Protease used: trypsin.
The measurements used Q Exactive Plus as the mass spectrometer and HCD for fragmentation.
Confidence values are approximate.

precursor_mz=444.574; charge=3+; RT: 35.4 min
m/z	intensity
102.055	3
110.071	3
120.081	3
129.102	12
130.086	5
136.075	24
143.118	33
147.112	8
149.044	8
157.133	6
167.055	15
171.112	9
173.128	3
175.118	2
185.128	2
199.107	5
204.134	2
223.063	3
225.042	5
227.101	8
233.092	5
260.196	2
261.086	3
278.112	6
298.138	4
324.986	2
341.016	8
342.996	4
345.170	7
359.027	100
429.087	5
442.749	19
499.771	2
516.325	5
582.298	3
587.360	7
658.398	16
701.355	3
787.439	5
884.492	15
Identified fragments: 147.11 is y1+ +K | 516.33 is y5+ | 587.36 is y6+ +A | 658.40 is y7+ +A | 787.44 is y8+ +E | 884.49 is y9+ +P | 442.75 is y9++ | 499.77 is y10++ +N | 171.11 is b2+ +AV | 129.10 is y1-H2O+ | 130.09 is y1-NH3+ | 143.12 is a2+ | 298.14 is internal PEA | 102.06 is E immonium | 136.08 is Y immonium
Proposed peptides: {"AVYNPEAAAARAK": 0.99}
Formula: C58H94N18O18
Bonds covered: 8 of 12
Precursor neutral mass: 1330.700 Da
Stretches of unproven order: A1-V2, A9-A12